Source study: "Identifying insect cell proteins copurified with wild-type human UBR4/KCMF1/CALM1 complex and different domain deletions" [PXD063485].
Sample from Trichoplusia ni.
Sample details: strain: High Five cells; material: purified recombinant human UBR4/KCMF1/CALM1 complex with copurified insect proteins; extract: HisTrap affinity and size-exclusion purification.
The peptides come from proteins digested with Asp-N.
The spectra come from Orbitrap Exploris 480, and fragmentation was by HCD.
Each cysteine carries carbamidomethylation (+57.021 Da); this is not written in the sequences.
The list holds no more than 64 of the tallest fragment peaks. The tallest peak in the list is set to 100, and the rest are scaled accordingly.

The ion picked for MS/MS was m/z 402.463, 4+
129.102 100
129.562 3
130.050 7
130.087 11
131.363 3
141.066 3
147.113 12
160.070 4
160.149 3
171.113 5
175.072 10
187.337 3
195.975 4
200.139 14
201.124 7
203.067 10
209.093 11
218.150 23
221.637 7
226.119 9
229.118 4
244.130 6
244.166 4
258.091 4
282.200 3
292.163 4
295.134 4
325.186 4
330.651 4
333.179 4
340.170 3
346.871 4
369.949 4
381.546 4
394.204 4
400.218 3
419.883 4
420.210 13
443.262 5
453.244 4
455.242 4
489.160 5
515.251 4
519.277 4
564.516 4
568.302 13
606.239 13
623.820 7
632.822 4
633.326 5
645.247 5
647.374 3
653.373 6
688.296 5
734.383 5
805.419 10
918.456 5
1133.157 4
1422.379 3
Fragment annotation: y1+ +K 147.113, y2+ +A 218.150, y3+ +D 333.179, y4+ +S 420.210, y5+ +V 519.277, y6+ +K 647.374, y11++ 568.302, y12++ +E 632.822, y13+++ +V 455.242, b2+ +DK 244.130, y1-H2O+ 129.102, y1-NH3+ 130.087, y2-H2O+ 200.139, y2-NH3+ 201.124, y12-H2O++ 623.820, b2-H2O+ 226.119, b3-H2O+ 325.186, internal AKDK 443.262, y12++ iso1 633.326
Shortlist:
- DKVESSAKDKVSDAK | secure
Modifications: none; Formula: C66H115N19O27; Monoisotopic mass: 1605.8210 Da; Bonds covered: 9 of 14; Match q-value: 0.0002; Source protein: Ankyrin-1-like isoform X1 (LOC113497879, A0A7E5VYS0); Location: 2412-2426; Residues the ladder does not order: D1-K2, S5-D9